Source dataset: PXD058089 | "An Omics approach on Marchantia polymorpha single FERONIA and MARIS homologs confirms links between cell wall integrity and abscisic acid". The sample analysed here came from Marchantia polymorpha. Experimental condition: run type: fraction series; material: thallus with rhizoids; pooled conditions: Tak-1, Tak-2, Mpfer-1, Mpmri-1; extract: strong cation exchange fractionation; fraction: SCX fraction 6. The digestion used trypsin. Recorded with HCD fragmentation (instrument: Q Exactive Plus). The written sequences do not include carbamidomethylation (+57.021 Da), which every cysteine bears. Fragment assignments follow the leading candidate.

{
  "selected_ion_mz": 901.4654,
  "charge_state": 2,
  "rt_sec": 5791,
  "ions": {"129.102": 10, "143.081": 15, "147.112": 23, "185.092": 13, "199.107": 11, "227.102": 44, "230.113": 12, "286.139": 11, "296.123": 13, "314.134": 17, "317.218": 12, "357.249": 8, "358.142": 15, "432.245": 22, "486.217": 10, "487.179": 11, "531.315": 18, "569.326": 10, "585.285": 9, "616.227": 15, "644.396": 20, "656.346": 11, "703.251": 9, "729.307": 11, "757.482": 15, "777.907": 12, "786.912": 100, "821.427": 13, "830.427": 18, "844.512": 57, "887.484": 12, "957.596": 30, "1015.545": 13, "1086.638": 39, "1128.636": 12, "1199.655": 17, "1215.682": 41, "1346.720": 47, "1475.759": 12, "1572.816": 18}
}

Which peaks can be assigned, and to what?
y1-H2O 129.10; b2 143.08; y1 147.11; int(SP) 185.09; int(PE-CO) 199.11; int(PE) 227.10; b3 230.11; int(VDA) 286.14; int(SPE-H2O) 296.12; int(SPE) 314.13; y3 317.22; int(PEM) 358.14; y4 432.25; y5 531.32; int(PEMEE) 616.23; y6 644.40; int(PEMEEI) 729.31; y7 757.48; y14-H2O²⁺ 777.91; y14²⁺ 786.91; y15-H2O²⁺ 821.43; y15²⁺ 830.43; y8 844.51; y9 957.60; y10 1086.64; y11 1215.68; y12 1346.72; y13 1475.76; y14 1572.82

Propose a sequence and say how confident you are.
1. AASPEMEEISLLVDAVK (almost certain)

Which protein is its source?
G domain-containing protein (AXG93_509s1460, A0A176WAI1), residues 485 to 501.

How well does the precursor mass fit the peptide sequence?
m/z (calc) = 901.4662; error = -0.9 ppm.